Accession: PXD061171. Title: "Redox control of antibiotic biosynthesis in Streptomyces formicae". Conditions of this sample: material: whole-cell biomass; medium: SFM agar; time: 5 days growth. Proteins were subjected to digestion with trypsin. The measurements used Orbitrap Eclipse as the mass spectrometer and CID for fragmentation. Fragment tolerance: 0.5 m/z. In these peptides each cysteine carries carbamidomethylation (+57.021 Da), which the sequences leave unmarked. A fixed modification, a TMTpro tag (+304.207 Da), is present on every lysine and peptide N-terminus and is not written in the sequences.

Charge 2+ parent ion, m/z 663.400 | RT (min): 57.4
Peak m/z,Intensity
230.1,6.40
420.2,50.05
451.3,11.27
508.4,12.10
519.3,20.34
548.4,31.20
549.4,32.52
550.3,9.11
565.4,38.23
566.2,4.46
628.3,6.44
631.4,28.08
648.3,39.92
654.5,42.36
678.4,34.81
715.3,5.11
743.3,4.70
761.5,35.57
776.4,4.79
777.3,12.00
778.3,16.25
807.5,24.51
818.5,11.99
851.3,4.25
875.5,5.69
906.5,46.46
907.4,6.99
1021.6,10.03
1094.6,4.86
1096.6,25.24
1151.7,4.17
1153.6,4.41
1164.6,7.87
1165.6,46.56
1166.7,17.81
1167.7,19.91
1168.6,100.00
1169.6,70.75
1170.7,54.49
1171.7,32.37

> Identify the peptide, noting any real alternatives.
DVELGGK (prob. 99%)

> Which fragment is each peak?
b(1) = 420.2 | y(6) = 906.5 | precursor-H2O^2+ = 654.5 | b(3) = 648.3 | y(3) = 565.4 | b(4) = 761.5 | y(4) = 678.4 | y(3)-NH3 = 548.4 | b(3)-NH3 = 631.4 | y(5) = 807.5 | b(2) = 519.3 | y(2) = 508.4 | b(5) = 818.5 | y(1) = 451.3 | y(6) M+1 = 907.4 | b(6) = 875.5 | b(4)-H2O = 743.3 | y(3) M+1 = 566.2

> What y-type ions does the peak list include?
y1, y2, y3, y4, y5 and y6.

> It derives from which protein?
Putative cytochrome P450 hydroxylase (KY5_2597, A0A291Q7Z9), residues 319 to 325.